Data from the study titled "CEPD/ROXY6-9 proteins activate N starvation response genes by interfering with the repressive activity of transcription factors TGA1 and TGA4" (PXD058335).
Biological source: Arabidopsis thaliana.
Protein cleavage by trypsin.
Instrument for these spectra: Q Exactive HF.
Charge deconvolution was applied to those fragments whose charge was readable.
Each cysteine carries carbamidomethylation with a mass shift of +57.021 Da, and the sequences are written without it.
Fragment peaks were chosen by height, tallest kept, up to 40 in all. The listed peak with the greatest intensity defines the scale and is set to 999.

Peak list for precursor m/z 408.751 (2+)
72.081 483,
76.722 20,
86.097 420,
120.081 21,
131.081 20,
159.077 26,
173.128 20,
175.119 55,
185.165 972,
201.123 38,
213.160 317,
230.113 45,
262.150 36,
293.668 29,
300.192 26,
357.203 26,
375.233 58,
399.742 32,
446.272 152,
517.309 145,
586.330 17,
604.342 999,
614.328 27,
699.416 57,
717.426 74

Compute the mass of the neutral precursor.
Neutral mass = 2 × (m/z − 1.00728) = 815.487 Da.

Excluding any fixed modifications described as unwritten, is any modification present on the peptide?
None.

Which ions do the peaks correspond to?
175.119	y1 +R
517.309	y4 +DKV
604.342	y5 +S
717.426	y6 +L
213.160	b2 +VL
300.192	b3 +S
586.330	y5-H2O
293.668	y5-H2O++
699.416	y6-H2O
185.165	a2
399.742	prec-H2O++
173.128	int LS-CO
201.123	int LS
72.081	immonium V
86.097	immonium L/I

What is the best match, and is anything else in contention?
VLSDKVR (probable)

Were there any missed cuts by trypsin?
Cleavage was missed after K5, for a total of 1.

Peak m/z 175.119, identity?
m/z 175.119 = y1; the last residue (R), charge 1+.

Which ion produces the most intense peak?
m/z 604.342 is labelled y5, which refers to the last 5 residues (SDKVR), charge 1+.

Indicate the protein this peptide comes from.
(thale cress) hypothetical protein (AT9943_LOCUS8568, A0A7G2EGL1), residues 121 to 127.